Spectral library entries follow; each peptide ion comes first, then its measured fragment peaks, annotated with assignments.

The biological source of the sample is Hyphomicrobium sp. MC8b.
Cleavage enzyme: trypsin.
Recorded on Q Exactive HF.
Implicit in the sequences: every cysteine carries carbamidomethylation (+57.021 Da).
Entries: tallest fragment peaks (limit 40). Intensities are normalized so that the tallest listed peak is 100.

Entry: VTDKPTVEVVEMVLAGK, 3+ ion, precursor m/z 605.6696
128.107 20
129.102 79 y1-H2O
130.086 10 y1-NH3
136.076 10
147.112 11 y1
157.134 21 internal LA-CO
171.148 36
173.128 34 a2
175.118 10
185.128 11 internal LA
186.124 10 y2-H2O
201.123 69 b2
203.121 10 internal MV-CO
204.134 72 y2
219.149 26
226.117 17
229.118 60 internal VE
231.116 18 internal MV
233.095 10 internal EM-CO
244.130 19 internal DK
261.090 35 internal EM
275.171 100 y3
298.176 21 internal PTV
328.186 19 internal VEV
342.147 11 internal VEM-H2O
360.157 46 internal VEM
388.255 86 y4
427.219 39 b4-NH3
487.326 38 y5
526.286 21 b10-NH3 2+
618.366 46 y6
642.344 22 b6
729.389 12 y7-H2O
741.413 27 b7
747.406 83 y7
771.389 21
846.474 47 y8
852.447 10 b8-H2O
870.459 82 b8
969.526 43 b9
Certainty: 99%

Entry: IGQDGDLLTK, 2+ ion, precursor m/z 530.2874
74.061 5 immonium T
84.045 8 immonium Q-NH3
84.081 18 immonium K-NH3
86.097 100 immonium L/I
101.071 10 immonium Q
102.056 6
104.053 4
110.071 13
120.081 7
129.066 5
129.102 22 y1-H2O
130.087 5 y1-NH3
136.075 16
143.118 6 a2
147.112 10 y1
157.134 6
171.114 5 b2
175.119 8
185.128 2
185.165 2
187.108 2
187.145 2 internal LT-CO
199.181 4
201.123 8
215.140 4 internal LT
230.152 4 y2-H2O
248.162 7 y2
284.161 3
288.083 4 internal DGD
315.203 6
361.246 4 y3
401.167 2 internal DGDL
412.254 18
474.330 4 y4
490.232 2
523.290 2
598.796 4
646.377 5 y6
761.405 6 y7
946.478 6 y9
Certainty: 99%

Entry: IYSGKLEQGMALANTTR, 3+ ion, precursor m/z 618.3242
129.066 25
129.102 61
136.076 100 immonium Y
157.134 22 internal AL-CO
158.092 12 y1-NH3
169.134 11
175.119 44 y1
185.128 6 internal AL
186.124 20 internal GK
193.097 9
196.144 29
197.128 45
212.567 17
214.156 31
224.138 6
244.093 11
246.155 16
249.160 45 a2
273.156 6 internal SGK
277.154 11 b2
326.143 5
338.182 11
339.166 6
360.197 19
368.230 10
386.238 16 internal SGKL
491.258 19 y4
497.313 6
562.294 45 y5
612.590 10
646.310 17
675.379 31 y6
746.413 43 y7
809.372 14
877.460 14 y8
934.481 31 y9
1045.511 10 y10-NH3
1062.534 22 y10
1191.576 34 y11
1304.653 17 y12
Certainty: 99%

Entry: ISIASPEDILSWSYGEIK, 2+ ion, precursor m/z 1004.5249
147.113 16 y1
159.076 15 internal AS
173.128 53 a2
183.113 22 b2-H2O
183.150 22
185.129 17 internal IA
186.088 16
201.123 81 b2
226.118 24
227.102 17 internal PE
254.149 28 internal SIA-H2O
260.197 31 y2
270.145 24
272.159 35 internal SIA
296.197 69 b3-H2O
314.208 18 b3
323.171 19
325.188 17
341.181 59
342.130 76 internal PED
359.195 24 internal SIAS
427.215 17
429.162 23 internal SPED
446.259 31 y4
455.213 32 internal PEDI
540.304 13
542.240 16
568.299 18 internal PEDIL
609.327 34 y5
655.335 17
696.355 75 y6
882.438 42 y7
969.468 92 y8
1082.550 66 y9
1195.640 28 y10
1310.666 29 y11
1439.685 15
1536.759 100 y13
1623.793 29 y14
1694.825 15 y15
Certainty: 90%

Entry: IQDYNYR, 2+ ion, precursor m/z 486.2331
69.070 5
70.066 2
84.045 3 immonium Q-NH3
86.097 100 immonium L/I
101.071 2 immonium Q
131.118 18
136.075 18 immonium Y
158.092 4 y1-NH3
166.087 2
175.119 11 y1
181.062 1
198.089 1
206.093 2
208.096 5
212.525 3
225.124 4 b2-NH3
226.082 1
227.067 3
233.092 1
242.150 2 b2
244.093 4 internal QD
250.119 3 internal YN-CO
251.102 6 internal DY-CO
278.113 5 internal YN
279.098 2 internal DY
321.156 7 y2-NH3
338.182 7 y2
393.137 1 internal DYN
418.172 1
420.685 4 y6-H2O 2+
435.200 4 y3-NH3
452.225 5 y3
598.262 1 y4-NH3
615.287 18 y4
730.315 14 y5
841.353 4 y6-NH3
858.375 5 y6
Certainty: 99%